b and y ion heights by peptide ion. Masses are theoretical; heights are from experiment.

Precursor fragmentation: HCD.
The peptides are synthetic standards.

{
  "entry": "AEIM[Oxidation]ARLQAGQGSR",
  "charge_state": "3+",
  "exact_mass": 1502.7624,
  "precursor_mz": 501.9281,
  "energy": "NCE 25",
  "productMz": [175.119,201.087,314.171,319.172,344.676,447.231,461.206,465.247,486.770,500.766,504.252,522.289,575.290,595.807,652.349,688.345,703.348,716.870,816.432],
  "rel": [2,28,4,2,1,1,1,2,7,4,11,32,11,61,100,5,6,12,2],
  "ion": ["y1","b2","b3","y3","b6(2+)","y4","b4","b8(2+)","y9(2+)","b9(2+)","y5","y10(2+)","y6","y11(2+)","y12(2+)","b6","y7","y13(2+)","y8"]
}

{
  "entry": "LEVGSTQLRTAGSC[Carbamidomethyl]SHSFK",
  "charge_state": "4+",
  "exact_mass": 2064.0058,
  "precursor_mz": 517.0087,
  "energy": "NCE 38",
  "productMz": [147.113,243.134,294.181,381.213,426.687,518.272,587.304,605.304,619.291,640.307,675.833,730.862,739.862,765.335,790.386,833.902,852.367,862.413,909.388,980.425,1081.473],
  "rel": [35,100,22,48,3,17,4,18,11,3,29,4,24,11,27,20,7,78,18,4,7],
  "ion": ["y1","b2","y2","y3","y7(2+)","y4","b6","y5","y11(2+)","b18(3+)","y12(2+)","b14(2+)","y13(2+)","y6","y14(2+)","y15(2+)","y7","y16(2+)","y8","y9","y10"]
}

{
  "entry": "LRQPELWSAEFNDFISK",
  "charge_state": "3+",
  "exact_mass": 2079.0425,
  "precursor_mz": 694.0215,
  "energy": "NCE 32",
  "productMz": [147.113,234.145,248.156,270.192,312.677,347.229,369.219,398.251,435.721,462.259,494.297,495.304,505.775,535.761,541.293,605.814,609.324,624.346,723.367,737.430,793.884,870.436,923.510,967.476,999.478,1010.542,1070.515,1081.579,1157.547,1210.621,1343.627],
  "rel": [8,37,1,7,7,16,10,12,5,18,18,4,19,1,4,4,17,56,36,100,2,66,37,8,42,12,32,10,37,10,4],
  "ion": ["y1","y2","b4(2+)","b2","b5(2+)","y3","b6(2+)","b3","y7(2+)","b7(2+)","y4","b4","b8(2+)","y9(2+)","b9(2+)","b10(2+)","y5","b5","y6","b6","b13(2+)","y7","b7","b16(2+)","y8","b8","y9","b9","y10","b10","y11"]
}

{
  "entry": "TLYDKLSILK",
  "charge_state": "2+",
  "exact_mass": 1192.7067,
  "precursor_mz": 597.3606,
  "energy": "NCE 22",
  "productMz": [147.113,215.139,260.197,373.281,378.202,460.313,490.295,493.229,546.837,573.397,621.324,701.492,734.408,816.519,821.440,934.524,979.582,1047.609],
  "rel": [20,52,10,2,6,8,100,10,15,9,3,14,5,20,2,8,67,17],
  "ion": ["y1","b2","y2","y3","b3","y4","y8(2+)","b4","y9(2+)","y5","b5","y6","b6","y7","b7","b8","y8","b9"]
}

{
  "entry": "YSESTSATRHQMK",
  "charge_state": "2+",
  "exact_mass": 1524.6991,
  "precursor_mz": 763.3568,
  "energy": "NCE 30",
  "productMz": [147.113,251.103,278.153,406.212,543.271,573.788,624.784,638.309,681.825,690.304,800.420,871.457,958.489,983.443,1059.536,1120.502,1146.568],
  "rel": [14,21,44,14,14,53,100,69,90,52,19,17,79,20,51,26,56],
  "ion": ["y1","b2","y2","y3","y4","y10(2+)","b11(2+)","y11(2+)","y12(2+)","b12(2+)","y6","y7","y8","b9","y9","b10","y10"]
}

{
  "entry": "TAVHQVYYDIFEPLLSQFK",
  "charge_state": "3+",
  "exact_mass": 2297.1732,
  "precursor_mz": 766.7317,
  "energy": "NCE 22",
  "productMz": [147.113,294.181,416.750,422.240,481.271,509.272,537.278,539.254,554.805,595.796,611.348,622.356,636.346,669.330,733.851,735.440,750.393,782.378,799.410,832.493,838.920,895.462,961.535,1076.541,1077.500,1108.604,1190.584,1337.652,1466.695],
  "rel": [5,3,53,4,8,16,6,34,9,27,3,6,6,20,23,4,6,6,7,100,4,5,26,4,33,27,24,5,12],
  "ion": ["y1","y2","y7(2+)","y3","y8(2+)","y4","b5","b9(2+)","y9(2+)","b10(2+)","y10(2+)","y5","b6","b11(2+)","b12(2+)","y6","y12(2+)","b13(2+)","b7","y7","b14(2+)","b15(2+)","y8","b18(2+)","b9","y9","b10","b11","b12"]
}

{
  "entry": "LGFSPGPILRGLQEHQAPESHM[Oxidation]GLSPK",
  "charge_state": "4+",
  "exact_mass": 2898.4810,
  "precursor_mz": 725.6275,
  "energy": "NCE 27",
  "productMz": [147.113,171.113,244.166,318.181,331.198,393.202,405.213,436.718,478.898,501.303,502.266,549.766,559.287,585.285,648.339,649.314,656.340,711.029,717.843,751.391,781.074,782.365,785.397,800.081,800.402,819.409,832.432,857.104,861.443,872.429,910.466,918.466,929.473,931.447,1001.472,1014.537,1098.525,1126.582,1169.562,1171.108,1199.618,1248.145,1297.620],
  "rel": [5,16,16,14,7,1,15,5,1,3,1,10,1,3,5,2,1,1,5,1,6,2,2,12,13,1,100,1,45,7,15,1,36,1,1,1,22,2,10,2,2,2,2],
  "ion": ["y1","b2","y2","b3","y3","y7(2+)","b4","y8(2+)","y13(3+)","y5","b5","y10(2+)","b6","y11(2+)","y6","y12(2+)","b7","y19(3+)","y13(2+)","b21(3+)","y21(3+)","y14(2+)","y7","y22(3+)","b22(3+)","b23(3+)","y23(3+)","b24(3+)","y24(3+)","y8","y25(3+)","b26(3+)","y26(3+)","y17(2+)","y9","b19(2+)","y10","b21(2+)","y11","y21(2+)","y22(2+)","y23(2+)","y12"]
}

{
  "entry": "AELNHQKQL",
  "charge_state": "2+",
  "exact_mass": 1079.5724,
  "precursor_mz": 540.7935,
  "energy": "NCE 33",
  "productMz": [201.087,260.160,440.754,475.246,653.373,821.426],
  "rel": [100,46,60,59,67,73],
  "ion": ["b2","y2","y7(2+)","b8(2+)","y5","b7"]
}

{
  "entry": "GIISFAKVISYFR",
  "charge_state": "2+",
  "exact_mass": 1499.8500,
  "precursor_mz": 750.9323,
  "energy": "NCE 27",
  "productMz": [171.113,175.119,284.197,371.229,565.821,572.283,589.334,609.338,665.880,685.367,784.435,816.498,912.530,929.582,983.567,1130.636,1217.668,1330.752],
  "rel": [14,33,29,15,24,25,15,76,83,55,75,22,62,20,100,30,79,17],
  "ion": ["b2","y1","b3","b4","y9(2+)","y4","b6","y10(2+)","y11(2+)","y5","y6","b8","y7","b9","y8","y9","y10","y11"]
}

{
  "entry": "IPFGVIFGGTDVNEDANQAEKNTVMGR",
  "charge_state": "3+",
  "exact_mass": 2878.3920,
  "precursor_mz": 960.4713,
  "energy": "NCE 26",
  "productMz": [175.119,211.144,232.140,358.213,363.181,403.221,415.234,462.249,467.742,503.261,514.302,563.297,567.290,624.312,627.386,659.830,677.340,717.344,774.455,781.865,805.435,831.476,838.886,888.421,888.498,934.477,945.934,989.545,996.458,1005.515,1024.969,1053.479,1104.572,1127.014,1133.573,1183.556,1203.641,1233.090,1247.616,1261.601,1317.684,1318.653,1335.135,1383.661,1433.680,1446.726,1561.753,1562.723,1676.766,1775.834],
  "rel": [5,21,9,11,13,4,15,5,1,1,68,8,4,8,32,13,16,5,13,4,11,5,8,13,1,12,8,2,9,17,22,75,6,100,5,62,4,8,8,21,1,8,22,4,4,2,2,3,4,1],
  "ion": ["y1","b2","y2","b3","y3","y7(2+)","b4","y4","y8(2+)","y9(2+)","b5","y5","y10(2+)","y11(2+)","b6","y12(2+)","y6","y13(2+)","b7","y14(2+)","y7","b8","y15(2+)","y16(2+)","b9","y8","y17(2+)","b10","y18(2+)","y9","y19(2+)","y20(2+)","b11","y21(2+)","y10","y22(2+)","b12","y23(2+)","y11","y24(2+)","b13","y12","y25(2+)","y26(2+)","y13","b14","b15","y14","y15","y16"]
}

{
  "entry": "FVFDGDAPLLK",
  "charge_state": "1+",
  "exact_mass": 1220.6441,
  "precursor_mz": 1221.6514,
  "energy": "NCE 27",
  "productMz": [470.334,541.371,713.419,752.325,828.446,962.462,975.515,1075.546],
  "rel": [100,43,47,13,9,15,16,18],
  "ion": ["y4","y5","y7","b7","y8","b9","y9","b10"]
}

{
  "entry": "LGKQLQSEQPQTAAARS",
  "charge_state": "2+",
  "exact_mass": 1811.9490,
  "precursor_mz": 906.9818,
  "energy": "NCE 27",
  "productMz": [262.151,299.208,333.188,404.225,427.266,475.262,540.350,576.310,668.409,704.369,755.441,757.882,801.421,821.929,850.440,854.460,884.484,929.480,1012.542,1058.522,1145.555,1237.654,1273.613,1338.701,1386.697,1409.738,1480.775,1514.756],
  "rel": [8,17,13,24,40,14,35,14,32,4,11,3,100,34,20,23,18,34,47,24,64,7,46,4,30,6,4,17],
  "ion": ["y2","b3","y3","y4","b4","y5","b5","y6","b6","y7","b7","y14(2+)","y8","y15(2+)","y16(2+)","b16(2+)","b8","y9","b9","y10","y11","b11","y12","b12","y13","b13","b14","y14"]
}

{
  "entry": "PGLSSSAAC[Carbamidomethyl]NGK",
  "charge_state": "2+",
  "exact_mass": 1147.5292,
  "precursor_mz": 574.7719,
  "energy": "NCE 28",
  "productMz": [147.113,155.081,204.134,268.166,318.177,355.198,442.230,478.208,529.262,549.245,600.299,620.282,671.336,707.314,794.346,881.378,994.462,1051.484],
  "rel": [14,69,16,54,9,26,7,18,9,29,10,23,9,45,57,100,25,51],
  "ion": ["y1","b2","y2","b3","y3","b4","b5","y4","b6","y5","b7","y6","b8","y7","y8","y9","y10","y11"]
}

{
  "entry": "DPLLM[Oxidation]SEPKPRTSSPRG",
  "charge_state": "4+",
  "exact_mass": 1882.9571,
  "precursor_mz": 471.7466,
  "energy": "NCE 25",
  "productMz": [213.087,326.171,361.540,429.233,433.565,439.255,461.243,482.577,514.260,520.272,541.807,551.615,557.966,586.291,590.317,606.328,649.844,723.362],
  "rel": [13,11,18,5,10,3,7,41,2,100,17,2,91,4,9,3,9,6],
  "ion": ["b2","b3","y10(3+)","y8(2+)","y12(3+)","b4","b12(3+)","y13(3+)","b9(2+)","y14(3+)","y10(2+)","b15(3+)","y15(3+)","b5","y16(3+)","y11(2+)","y12(2+)","y13(2+)"]
}